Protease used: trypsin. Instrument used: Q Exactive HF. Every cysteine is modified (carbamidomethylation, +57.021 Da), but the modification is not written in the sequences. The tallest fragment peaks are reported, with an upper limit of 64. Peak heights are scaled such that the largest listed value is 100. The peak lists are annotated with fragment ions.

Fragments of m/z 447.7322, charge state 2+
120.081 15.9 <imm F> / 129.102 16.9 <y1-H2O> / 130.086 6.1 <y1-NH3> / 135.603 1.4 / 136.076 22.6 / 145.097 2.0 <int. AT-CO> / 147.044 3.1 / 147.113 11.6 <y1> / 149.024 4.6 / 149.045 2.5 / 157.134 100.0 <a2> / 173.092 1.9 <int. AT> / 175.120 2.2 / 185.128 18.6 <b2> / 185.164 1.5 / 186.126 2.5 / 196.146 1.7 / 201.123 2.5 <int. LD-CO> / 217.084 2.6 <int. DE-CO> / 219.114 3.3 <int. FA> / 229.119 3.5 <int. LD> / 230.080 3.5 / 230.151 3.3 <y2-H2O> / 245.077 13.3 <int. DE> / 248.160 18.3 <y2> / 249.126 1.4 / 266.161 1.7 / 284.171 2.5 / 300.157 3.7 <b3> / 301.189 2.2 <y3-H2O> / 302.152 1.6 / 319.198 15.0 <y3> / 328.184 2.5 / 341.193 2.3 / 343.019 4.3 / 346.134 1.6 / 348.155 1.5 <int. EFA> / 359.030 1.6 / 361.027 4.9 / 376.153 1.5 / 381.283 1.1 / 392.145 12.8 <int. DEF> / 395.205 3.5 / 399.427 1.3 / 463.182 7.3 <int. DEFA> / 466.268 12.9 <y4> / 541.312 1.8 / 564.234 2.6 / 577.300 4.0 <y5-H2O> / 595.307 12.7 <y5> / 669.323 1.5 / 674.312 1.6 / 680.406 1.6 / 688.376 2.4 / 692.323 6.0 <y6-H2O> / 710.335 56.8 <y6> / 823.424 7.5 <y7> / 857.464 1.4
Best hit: ALDEFATK
How sure: 99%
Modifications: none | Chemical formula: C40H63N9O14 | Backbone bonds with an ion: 7 of 7 | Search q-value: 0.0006 | Neutral mass: 893.450 Da | Order taken from the database: none